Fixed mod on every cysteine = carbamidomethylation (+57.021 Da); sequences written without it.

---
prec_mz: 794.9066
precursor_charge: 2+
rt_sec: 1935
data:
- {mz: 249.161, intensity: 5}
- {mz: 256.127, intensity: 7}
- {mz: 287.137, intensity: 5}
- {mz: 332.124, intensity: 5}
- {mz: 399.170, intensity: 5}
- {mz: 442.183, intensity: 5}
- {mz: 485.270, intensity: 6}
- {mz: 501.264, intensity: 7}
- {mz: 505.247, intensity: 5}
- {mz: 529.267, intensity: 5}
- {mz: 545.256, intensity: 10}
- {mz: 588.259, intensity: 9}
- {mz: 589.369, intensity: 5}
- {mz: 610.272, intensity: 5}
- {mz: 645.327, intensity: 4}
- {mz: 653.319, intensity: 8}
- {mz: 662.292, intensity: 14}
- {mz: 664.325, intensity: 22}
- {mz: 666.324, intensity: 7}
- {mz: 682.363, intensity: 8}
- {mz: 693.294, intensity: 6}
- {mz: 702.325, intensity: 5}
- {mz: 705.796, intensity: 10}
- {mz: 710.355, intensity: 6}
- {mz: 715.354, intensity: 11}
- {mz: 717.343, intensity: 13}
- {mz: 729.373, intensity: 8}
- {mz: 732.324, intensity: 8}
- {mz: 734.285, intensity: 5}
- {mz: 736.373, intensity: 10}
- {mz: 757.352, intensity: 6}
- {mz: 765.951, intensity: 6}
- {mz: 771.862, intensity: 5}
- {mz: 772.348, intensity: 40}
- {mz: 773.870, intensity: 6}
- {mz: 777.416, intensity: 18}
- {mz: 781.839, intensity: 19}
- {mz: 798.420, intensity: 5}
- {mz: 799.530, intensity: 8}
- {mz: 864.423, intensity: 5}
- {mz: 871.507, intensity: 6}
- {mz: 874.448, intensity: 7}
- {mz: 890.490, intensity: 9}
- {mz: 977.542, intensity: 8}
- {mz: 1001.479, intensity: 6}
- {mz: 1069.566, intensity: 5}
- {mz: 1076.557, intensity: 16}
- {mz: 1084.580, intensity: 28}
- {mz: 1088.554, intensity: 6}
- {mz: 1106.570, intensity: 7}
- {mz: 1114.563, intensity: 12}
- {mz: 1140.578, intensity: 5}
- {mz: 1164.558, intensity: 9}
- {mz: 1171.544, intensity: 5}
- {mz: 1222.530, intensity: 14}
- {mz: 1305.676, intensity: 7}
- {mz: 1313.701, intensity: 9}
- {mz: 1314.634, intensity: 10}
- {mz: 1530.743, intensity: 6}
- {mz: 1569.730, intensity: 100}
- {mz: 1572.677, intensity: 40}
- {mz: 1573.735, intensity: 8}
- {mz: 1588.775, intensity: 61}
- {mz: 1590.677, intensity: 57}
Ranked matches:
1. AVNDLDAIIYPEQK	90%
Molecular formula: C71H113N17O24
Calculated mass: 1587.8144 Da
Error: -9.9 ppm
Intensity explained: 12%
Cleavages seen: 6 of 13
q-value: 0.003
Source protein: Amidase domain-containing protein (PDIGIT_LOCUS5859, A0A9W4XU12)
Organism: Periconia digitata
Peptide ends: one end was not made by the enzyme
Order not shown by the fragments: A1-L5, D6-A7, P11-E12, Q13-K14
Annotated peaks:
y4 501.264
y5 664.325
y6 777.416
y7 890.490
y9 1076.557
b10 1088.554
b12 1314.634
b6-H2O 610.272

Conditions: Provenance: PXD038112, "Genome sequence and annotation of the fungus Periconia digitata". In terms of species, the sample is from Periconia digitata. Sample conditions: strain: Y3 (CNCM I-4278); material: mycelium. Proteolysis was carried out with trypsin. Data acquired on timsTOF Pro.